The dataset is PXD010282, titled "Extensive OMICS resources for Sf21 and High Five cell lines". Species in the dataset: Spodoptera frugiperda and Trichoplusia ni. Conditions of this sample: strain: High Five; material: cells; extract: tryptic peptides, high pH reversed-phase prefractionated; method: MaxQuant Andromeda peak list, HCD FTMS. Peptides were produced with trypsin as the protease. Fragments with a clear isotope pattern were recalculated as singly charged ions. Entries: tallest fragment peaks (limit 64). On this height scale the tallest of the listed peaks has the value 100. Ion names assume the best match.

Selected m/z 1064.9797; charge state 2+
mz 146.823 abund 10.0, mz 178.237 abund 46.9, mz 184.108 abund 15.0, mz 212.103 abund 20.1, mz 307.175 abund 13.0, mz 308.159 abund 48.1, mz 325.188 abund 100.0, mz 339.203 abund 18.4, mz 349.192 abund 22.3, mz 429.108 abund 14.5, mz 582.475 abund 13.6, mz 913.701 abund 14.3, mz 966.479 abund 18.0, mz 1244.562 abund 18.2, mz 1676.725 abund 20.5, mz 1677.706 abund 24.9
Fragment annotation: 349.192: y3 +MAK, 966.479: y9, 1244.562: y11 +YD, 1676.725: y15, 212.103: b2 +NP, 325.188: b3 +I, 307.175: b3-H2O, 308.159: b3-NH3, 184.108: a2, 339.203: internal PIQ
Top hit: NPIQSTEDYDTGSQMIMAK - very likely
Formula: C88H141N23O34S2 | Calculated mass: 2127.9453 Da | Precursor error: -0.2 ppm | Explained intensity: 70% | Bonds covered: 6 of 18 | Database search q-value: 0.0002 | Species: Trichoplusia ni | Observed mass: 2127.945 Da | Stretches of unproven order: N1-P2, S5-D8, Y9-D10, T11-I16, M17-K19